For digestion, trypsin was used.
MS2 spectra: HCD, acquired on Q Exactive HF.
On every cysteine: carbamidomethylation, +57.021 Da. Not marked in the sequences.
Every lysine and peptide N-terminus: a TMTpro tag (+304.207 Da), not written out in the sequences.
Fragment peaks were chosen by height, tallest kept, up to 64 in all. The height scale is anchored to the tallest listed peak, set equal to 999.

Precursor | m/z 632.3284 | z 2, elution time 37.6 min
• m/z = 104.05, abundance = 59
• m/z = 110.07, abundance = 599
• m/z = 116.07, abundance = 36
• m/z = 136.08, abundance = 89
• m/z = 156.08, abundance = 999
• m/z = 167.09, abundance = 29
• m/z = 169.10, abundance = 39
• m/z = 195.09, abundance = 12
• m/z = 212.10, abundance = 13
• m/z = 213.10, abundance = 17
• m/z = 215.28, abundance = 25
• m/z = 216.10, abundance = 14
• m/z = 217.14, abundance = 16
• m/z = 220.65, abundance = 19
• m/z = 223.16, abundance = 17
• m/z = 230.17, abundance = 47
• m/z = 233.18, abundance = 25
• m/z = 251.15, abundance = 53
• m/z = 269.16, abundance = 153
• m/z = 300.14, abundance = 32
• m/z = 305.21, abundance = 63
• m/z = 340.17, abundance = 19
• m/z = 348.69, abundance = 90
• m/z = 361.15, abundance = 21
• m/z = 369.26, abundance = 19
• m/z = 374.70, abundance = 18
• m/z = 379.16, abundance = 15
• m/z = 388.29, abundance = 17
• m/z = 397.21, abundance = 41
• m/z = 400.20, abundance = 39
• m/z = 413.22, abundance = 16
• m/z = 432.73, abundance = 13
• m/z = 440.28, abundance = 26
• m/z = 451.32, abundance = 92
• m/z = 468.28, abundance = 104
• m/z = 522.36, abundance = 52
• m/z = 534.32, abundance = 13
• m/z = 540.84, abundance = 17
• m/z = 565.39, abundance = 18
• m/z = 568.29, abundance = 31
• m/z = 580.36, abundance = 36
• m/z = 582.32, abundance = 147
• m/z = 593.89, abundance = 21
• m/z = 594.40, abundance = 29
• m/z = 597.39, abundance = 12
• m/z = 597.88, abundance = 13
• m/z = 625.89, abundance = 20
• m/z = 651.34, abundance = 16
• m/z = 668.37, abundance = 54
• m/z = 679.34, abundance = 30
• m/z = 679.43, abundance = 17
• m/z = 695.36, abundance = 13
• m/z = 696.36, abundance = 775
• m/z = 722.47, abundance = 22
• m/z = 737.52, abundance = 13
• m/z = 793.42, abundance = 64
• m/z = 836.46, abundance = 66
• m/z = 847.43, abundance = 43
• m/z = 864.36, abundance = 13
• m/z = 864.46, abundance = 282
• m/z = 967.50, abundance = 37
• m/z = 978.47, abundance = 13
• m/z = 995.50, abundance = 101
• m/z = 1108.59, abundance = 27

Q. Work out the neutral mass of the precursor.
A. 1262.642 Da, found by subtracting 1.00728 from the m/z and multiplying the difference by 2.

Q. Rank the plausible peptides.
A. YNNPAMLH
Posterior probability: 0.99

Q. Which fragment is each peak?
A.
imm(M)	104.05
imm(H)	110.07
imm(Y)	136.08
y1	156.08
internal PA	169.10
internal NP	212.10
y2-H2O	251.15
y2	269.16
internal PAM	300.14
tag ion	305.21
y3	400.20
internal PAML	413.22
a1	440.28
b1	468.28
y5	568.29
b2	582.32
a3	668.37
b3-NH3	679.34
b3	696.36
b4	793.42
a5	836.46
b5-NH3	847.43
b5	864.46
a6	967.50
b6-NH3	978.47
b6	995.50
b7	1108.59